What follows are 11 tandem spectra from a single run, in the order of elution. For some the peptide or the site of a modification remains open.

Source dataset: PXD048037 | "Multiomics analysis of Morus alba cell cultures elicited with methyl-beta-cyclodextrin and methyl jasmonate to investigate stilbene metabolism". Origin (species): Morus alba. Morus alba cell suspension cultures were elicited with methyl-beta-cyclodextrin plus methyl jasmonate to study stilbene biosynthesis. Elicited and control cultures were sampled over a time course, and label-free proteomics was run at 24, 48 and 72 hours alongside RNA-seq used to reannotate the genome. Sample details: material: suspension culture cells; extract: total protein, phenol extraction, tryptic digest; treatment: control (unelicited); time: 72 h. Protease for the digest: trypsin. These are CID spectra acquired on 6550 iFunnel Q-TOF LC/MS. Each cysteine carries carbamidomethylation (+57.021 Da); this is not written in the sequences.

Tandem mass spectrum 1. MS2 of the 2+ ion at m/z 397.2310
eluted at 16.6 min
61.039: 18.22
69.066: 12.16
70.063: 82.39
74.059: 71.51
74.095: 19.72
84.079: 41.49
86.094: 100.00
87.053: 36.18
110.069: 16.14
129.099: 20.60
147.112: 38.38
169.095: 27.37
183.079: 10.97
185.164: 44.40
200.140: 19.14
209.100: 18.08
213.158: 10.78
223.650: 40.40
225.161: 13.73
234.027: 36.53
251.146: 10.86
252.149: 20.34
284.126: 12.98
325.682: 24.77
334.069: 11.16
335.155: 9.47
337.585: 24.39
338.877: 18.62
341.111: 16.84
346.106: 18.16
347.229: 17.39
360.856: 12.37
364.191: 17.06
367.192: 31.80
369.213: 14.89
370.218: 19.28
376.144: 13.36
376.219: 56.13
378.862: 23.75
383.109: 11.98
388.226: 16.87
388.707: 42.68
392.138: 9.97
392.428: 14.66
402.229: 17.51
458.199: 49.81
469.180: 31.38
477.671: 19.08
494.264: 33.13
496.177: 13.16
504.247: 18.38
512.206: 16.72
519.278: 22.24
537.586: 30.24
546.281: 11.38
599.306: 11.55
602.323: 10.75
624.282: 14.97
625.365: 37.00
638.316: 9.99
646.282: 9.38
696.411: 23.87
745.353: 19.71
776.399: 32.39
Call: PADLLHK (prob. 0.25)
Explained peaks: {"147.11": "y1 +K", "625.37": "y5", "696.41": "y6 +A", "169.10": "b2 +PA", "284.13": "b3 +D", "388.23": "parent-H2O²⁺", "70.06": "imm P", "86.09": "imm L/I", "110.07": "imm H"}

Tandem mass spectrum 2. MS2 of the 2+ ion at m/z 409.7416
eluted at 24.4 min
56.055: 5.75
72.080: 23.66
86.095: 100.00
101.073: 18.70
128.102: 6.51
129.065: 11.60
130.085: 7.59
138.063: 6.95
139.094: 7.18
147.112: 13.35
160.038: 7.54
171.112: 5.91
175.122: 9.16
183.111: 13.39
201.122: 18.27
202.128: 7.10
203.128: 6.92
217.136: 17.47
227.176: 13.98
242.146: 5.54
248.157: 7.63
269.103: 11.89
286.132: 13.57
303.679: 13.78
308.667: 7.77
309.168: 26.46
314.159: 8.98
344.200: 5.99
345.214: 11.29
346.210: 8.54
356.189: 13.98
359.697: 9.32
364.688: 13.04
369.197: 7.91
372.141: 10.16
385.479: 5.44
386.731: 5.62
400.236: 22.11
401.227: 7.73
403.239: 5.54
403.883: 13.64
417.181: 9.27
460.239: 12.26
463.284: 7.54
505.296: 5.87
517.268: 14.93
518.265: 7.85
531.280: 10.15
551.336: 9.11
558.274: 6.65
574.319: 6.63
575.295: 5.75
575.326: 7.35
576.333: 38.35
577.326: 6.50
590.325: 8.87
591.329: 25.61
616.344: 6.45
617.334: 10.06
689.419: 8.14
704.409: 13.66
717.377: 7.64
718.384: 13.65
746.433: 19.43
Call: AGLNTLTK picked at isotope +1 (prob. 0.85)
Explained peaks: {"147.11": "y1 +K", "248.16": "y2 +T", "576.33": "y5 +NTL", "689.42": "y6 +L", "345.21": "y6²⁺", "746.43": "y7 +G", "129.07": "b2 +AG", "242.15": "b3 +L", "356.19": "b4 +N", "130.09": "y1-NH3", "101.07": "a2", "400.24": "parent-H2O²⁺", "86.10": "imm L/I"}

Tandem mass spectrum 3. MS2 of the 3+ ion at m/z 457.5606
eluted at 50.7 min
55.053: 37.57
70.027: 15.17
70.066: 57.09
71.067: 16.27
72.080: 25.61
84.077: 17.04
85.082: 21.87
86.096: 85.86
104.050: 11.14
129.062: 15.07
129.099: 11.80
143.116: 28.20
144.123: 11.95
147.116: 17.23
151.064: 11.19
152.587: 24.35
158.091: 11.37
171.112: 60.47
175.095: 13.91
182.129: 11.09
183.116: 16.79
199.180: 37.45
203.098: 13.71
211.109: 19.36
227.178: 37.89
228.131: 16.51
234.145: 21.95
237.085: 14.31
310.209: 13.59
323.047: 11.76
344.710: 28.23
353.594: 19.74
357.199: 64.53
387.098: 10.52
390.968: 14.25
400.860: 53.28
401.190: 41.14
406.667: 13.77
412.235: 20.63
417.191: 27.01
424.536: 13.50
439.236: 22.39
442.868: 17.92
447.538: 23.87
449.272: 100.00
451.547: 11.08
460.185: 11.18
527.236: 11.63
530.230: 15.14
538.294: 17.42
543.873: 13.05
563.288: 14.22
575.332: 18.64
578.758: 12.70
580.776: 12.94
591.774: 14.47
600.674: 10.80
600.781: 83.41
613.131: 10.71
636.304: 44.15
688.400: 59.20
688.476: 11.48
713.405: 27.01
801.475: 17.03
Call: not identified

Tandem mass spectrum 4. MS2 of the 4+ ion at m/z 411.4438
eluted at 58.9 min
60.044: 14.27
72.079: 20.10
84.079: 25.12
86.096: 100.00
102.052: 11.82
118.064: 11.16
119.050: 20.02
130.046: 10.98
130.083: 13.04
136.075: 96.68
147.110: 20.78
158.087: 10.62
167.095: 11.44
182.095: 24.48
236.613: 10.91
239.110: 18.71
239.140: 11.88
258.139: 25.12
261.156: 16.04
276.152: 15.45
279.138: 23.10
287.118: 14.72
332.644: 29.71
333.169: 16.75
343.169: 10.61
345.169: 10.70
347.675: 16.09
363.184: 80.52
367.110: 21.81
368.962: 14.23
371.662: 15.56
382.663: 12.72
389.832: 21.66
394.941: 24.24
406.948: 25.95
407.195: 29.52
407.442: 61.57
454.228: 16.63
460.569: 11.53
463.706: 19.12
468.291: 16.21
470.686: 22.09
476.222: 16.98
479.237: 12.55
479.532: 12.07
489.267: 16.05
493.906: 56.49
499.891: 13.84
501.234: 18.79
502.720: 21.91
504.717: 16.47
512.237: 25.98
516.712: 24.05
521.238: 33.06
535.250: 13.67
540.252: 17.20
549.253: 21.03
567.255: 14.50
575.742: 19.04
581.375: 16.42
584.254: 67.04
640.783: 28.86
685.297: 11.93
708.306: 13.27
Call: YTHSLGLELDLSEK with a calcium ion in place of two protons (+37.947 Da) (unlocalised) (prob. 0.90)
Explained peaks: {"147.11": "y1 +K", "276.15": "y2 +E", "363.18": "y3 +S", "182.10": "y3²⁺", "371.66": "y6²⁺ +LD[Cation:Ca]L", "521.24": "y9²⁺ +GLE", "493.91": "y13³⁺", "584.25": "b10²⁺", "640.78": "b11²⁺ +L", "130.08": "y1-NH3", "258.14": "y2-H2O", "345.17": "y3-H2O", "512.24": "y9-H2O²⁺", "406.95": "parent-H2O⁴⁺", "407.20": "parent-NH3⁴⁺", "239.11": "TH internal", "60.04": "imm S", "84.08": "imm K-NH3", "86.10": "imm L/I", "136.08": "imm Y"}

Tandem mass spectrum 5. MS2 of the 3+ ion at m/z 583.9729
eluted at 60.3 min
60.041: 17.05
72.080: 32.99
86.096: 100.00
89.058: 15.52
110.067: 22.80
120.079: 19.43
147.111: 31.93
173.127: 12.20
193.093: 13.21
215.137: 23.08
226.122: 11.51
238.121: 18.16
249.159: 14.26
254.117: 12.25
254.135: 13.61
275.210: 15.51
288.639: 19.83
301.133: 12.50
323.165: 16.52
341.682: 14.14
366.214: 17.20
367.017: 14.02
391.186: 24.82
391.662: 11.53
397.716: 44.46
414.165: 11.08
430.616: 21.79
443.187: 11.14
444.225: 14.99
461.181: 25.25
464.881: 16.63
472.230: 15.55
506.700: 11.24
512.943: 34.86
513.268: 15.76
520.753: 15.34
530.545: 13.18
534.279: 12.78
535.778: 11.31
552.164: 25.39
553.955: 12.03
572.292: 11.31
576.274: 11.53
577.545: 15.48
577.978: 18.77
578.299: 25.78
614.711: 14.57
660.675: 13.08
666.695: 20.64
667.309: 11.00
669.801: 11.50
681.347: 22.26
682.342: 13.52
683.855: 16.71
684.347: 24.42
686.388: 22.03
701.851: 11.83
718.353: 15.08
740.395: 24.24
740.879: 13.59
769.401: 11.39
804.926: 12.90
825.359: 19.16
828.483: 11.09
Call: [Formyl]-NKLEGDASLLFGSDKK (prob. 0.80)
Explained peaks: {"147.11": "y1 +K", "275.21": "y2 +K", "534.28": "y5 +GSD", "681.35": "y6 +F", "397.72": "y7²⁺ +L", "683.86": "y13²⁺", "740.40": "y14²⁺ +L", "513.27": "b4", "254.12": "b2-NH3", "366.21": "b3-H2O", "667.31": "b6-H2O", "825.36": "b8-H2O", "577.98": "parent-H2O³⁺", "578.30": "parent-NH3³⁺", "86.10": "imm L/I", "120.08": "imm F"}

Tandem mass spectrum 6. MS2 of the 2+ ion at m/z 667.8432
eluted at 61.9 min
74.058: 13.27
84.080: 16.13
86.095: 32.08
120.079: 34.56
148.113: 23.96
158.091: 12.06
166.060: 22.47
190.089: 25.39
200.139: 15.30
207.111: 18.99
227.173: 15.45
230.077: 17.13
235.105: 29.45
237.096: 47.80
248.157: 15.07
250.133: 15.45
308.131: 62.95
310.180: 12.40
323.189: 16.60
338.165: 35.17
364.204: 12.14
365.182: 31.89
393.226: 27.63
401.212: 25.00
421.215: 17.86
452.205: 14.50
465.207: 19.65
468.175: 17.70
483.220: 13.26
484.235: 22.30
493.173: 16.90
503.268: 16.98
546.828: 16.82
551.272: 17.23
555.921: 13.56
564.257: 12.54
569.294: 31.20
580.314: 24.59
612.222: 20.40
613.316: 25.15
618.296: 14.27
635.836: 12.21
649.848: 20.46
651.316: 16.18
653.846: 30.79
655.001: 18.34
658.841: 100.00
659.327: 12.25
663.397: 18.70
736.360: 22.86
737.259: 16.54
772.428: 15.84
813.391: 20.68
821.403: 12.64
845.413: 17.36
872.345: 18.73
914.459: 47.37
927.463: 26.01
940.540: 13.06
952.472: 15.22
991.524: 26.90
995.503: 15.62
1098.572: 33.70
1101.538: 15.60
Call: [Formyl]-HAALFTSTIMSK (prob. 0.85)
Explained peaks: {"365.18": "y3 +MSK", "914.46": "y8", "1098.57": "y10 +AL", "166.06": "b1 +[Formyl]-H", "237.10": "b2 +A", "308.13": "b3 +A", "421.22": "b4 +L", "1101.54": "b10", "551.27": "b10²⁺", "651.32": "b6-H2O", "952.47": "b9-H2O", "658.84": "parent-H2O²⁺", "659.33": "parent-NH3²⁺", "74.06": "imm T", "84.08": "imm K-NH3", "86.10": "imm L/I", "120.08": "imm F"}

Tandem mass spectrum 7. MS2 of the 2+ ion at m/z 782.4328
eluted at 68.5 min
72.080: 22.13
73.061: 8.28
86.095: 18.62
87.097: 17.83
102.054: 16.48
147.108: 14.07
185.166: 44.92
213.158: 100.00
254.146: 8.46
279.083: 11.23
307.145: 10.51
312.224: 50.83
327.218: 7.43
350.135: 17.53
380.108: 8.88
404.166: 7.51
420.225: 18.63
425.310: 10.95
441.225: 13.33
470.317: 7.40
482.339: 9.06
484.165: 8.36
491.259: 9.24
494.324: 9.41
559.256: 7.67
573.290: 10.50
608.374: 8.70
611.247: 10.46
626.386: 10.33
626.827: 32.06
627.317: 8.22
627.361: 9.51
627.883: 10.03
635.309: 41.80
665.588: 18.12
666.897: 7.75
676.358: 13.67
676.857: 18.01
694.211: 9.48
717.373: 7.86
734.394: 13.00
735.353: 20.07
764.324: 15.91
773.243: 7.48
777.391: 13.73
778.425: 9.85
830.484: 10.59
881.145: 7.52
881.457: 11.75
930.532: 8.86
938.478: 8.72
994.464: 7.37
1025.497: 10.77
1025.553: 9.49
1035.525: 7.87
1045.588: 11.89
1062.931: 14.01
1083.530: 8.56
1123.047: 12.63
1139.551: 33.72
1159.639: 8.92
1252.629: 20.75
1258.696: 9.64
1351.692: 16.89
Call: not identified

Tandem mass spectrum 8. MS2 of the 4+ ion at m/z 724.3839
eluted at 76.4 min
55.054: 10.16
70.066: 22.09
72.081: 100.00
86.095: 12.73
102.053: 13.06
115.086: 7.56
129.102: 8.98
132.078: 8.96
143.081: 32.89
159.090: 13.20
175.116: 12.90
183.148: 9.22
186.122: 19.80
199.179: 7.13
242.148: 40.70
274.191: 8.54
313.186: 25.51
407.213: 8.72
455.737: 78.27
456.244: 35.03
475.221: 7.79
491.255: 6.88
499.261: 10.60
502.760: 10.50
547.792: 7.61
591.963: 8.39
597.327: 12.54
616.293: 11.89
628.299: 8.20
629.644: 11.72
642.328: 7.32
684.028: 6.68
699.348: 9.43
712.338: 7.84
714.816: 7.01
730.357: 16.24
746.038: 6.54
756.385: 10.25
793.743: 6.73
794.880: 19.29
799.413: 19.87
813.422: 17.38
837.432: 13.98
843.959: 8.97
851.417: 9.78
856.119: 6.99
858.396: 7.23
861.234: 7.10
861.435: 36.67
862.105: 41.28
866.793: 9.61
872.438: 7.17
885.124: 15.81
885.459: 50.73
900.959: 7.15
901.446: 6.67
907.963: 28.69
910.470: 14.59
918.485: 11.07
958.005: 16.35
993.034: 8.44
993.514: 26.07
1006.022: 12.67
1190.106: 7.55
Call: AAVAWEAGKPLVIEEVEVAPPQANEVR plus a sodium ion in place of a proton (+21.982 Da), site not determined (prob. 0.90)
Explained peaks: {"175.12": "y1 +R", "274.19": "y2 +V", "813.42": "y7", "407.21": "y7²⁺", "910.47": "y8 +P", "455.74": "y8²⁺", "730.36": "y13²⁺", "794.88": "y14²⁺ +E", "851.42": "y15²⁺ +I", "900.96": "y16²⁺ +V", "1006.02": "y18²⁺ +PL", "799.41": "y22³⁺", "861.44": "y23³⁺ +W", "885.12": "y24³⁺ +A", "143.08": "b2 +AA", "242.15": "b3 +V", "313.19": "b4 +A", "499.26": "b5 +W", "628.30": "b6 +E", "699.35": "b7 +A", "491.26": "b10²⁺ +GKP", "547.79": "b11²⁺ +L", "597.33": "b12²⁺ +V", "907.96": "b17²⁺", "993.03": "b19²⁺ +VA", "1190.11": "y22-NH3²⁺", "115.09": "a2", "186.12": "GK internal", "70.07": "imm P", "72.08": "imm V", "86.10": "imm L/I", "102.05": "imm E", "159.09": "imm W"}

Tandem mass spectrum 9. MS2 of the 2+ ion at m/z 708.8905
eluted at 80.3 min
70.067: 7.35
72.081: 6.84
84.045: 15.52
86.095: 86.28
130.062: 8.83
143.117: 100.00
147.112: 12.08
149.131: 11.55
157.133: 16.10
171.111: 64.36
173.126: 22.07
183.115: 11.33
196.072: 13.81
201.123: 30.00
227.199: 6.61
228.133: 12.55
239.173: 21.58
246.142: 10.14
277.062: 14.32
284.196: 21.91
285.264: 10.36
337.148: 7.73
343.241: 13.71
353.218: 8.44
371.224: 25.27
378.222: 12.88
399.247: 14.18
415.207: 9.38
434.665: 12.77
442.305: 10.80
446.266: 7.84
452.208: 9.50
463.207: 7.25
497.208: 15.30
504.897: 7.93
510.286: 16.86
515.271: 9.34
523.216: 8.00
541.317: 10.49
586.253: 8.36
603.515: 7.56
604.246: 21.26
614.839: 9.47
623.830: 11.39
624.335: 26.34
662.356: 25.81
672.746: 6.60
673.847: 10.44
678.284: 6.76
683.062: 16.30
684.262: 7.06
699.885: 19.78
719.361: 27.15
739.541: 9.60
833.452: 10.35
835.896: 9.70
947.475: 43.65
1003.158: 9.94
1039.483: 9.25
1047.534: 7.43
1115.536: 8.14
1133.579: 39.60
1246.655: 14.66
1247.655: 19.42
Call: AVLSVDLGSEWLK (prob. 0.99)
Cleavage: one end was not made by the enzyme
Explained peaks: {"147.11": "y1 +K", "446.27": "y3 +WL", "662.36": "y5 +SE", "719.36": "y6 +G", "947.48": "y8 +DL", "1133.58": "y10 +SV", "1246.66": "y11 +L", "623.83": "y11²⁺", "171.11": "b2 +AV", "284.20": "b3 +L", "371.22": "b4 +S", "515.27": "y9-NH3²⁺", "614.84": "y11-H2O²⁺", "353.22": "b4-H2O", "143.12": "a2", "699.89": "parent-H2O²⁺", "173.13": "LS-CO internal", "201.12": "LS internal", "72.08": "imm V", "84.05": "imm E-H2O", "86.10": "imm L/I", "1247.66": "y11 iso1"}

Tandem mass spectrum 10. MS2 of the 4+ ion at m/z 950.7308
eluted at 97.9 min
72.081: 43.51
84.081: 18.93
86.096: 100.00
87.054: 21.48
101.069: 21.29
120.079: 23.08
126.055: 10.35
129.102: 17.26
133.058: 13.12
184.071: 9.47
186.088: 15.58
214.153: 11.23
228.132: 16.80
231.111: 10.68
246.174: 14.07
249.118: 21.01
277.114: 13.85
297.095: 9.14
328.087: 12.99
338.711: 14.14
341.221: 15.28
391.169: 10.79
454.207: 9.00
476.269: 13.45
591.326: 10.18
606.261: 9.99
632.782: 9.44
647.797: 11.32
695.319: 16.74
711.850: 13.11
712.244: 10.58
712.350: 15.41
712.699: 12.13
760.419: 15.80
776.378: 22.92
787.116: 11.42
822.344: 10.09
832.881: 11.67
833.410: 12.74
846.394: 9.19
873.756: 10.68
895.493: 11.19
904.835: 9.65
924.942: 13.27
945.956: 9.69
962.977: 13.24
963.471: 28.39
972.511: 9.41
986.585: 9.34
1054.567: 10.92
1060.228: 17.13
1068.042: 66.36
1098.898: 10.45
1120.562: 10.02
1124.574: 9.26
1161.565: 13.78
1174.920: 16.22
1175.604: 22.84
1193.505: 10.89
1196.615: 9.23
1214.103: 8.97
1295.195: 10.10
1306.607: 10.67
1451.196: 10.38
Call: EFNDDPSVHGILVQLPLPSHMNEENILNAVSIEK picked at isotope +1 (prob. 0.75); EFNDDPSVHGILVQ[Deamidated]LPLPSHMNEENILNAVSIEK (prob. 0.10)
The extra dalton could be deamidation or an isotope peak.
Explained peaks (first sequence): {"476.27": "y4", "760.42": "y7 +NAV", "986.59": "y9 +IL", "962.98": "y17²⁺", "1068.04": "y19²⁺ +PL", "1124.57": "y20²⁺ +L", "1060.23": "y29³⁺", "1174.92": "y32³⁺ +NDD", "277.11": "b2 +EF", "391.17": "b3 +N", "606.26": "b11²⁺", "712.35": "b13²⁺ +LV", "776.38": "b14²⁺ +Q", "129.10": "y1-H2O", "1193.51": "b11-H2O", "1306.61": "b12-H2O", "186.09": "NA internal", "228.13": "VQ internal", "591.33": "PSVHGI internal", "72.08": "imm V", "84.08": "imm K-NH3", "86.10": "imm L/I", "87.05": "imm N", "101.07": "imm Q", "120.08": "imm F", "963.47": "y17²⁺ iso1"}

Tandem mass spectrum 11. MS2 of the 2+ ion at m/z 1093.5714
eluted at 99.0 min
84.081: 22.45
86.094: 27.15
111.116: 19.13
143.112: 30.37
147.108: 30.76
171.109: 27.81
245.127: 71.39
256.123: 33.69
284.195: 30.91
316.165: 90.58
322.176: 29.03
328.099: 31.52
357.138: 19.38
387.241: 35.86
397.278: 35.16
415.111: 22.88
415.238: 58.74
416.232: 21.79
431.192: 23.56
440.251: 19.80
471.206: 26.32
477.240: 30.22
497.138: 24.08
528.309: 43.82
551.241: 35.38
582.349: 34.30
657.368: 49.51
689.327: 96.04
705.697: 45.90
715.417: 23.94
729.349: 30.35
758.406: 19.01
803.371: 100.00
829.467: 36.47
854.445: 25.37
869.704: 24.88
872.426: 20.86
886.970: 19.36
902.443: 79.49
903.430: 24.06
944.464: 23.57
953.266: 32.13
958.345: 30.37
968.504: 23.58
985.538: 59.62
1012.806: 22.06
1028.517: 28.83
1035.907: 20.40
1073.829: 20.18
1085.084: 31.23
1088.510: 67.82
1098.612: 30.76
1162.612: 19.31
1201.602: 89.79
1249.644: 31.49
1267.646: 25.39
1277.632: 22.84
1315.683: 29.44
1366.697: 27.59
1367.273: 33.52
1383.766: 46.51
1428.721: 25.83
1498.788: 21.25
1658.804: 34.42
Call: MLAVLETNILWVNPN[Deamidated]CGLK (prob. 0.95)
Explained peaks: {"477.24": "y4", "689.33": "y6 +PN[Deamidated]", "803.37": "y7 +N", "902.44": "y8 +V", "1088.51": "y9 +W", "1201.60": "y10 +L", "1428.72": "y12 +NI", "1658.80": "y14 +ET", "245.13": "b2 +ML", "316.17": "b3 +A", "415.24": "b4 +V", "657.37": "b6 +LE", "758.41": "b7 +T", "985.54": "b9 +NI", "1098.61": "b10 +L", "1383.77": "b12 +WV", "854.45": "b8-H2O", "968.50": "b9-NH3", "387.24": "a4", "284.20": "LAV internal", "397.28": "LAVL internal", "84.08": "imm K-NH3", "86.09": "imm L/I"}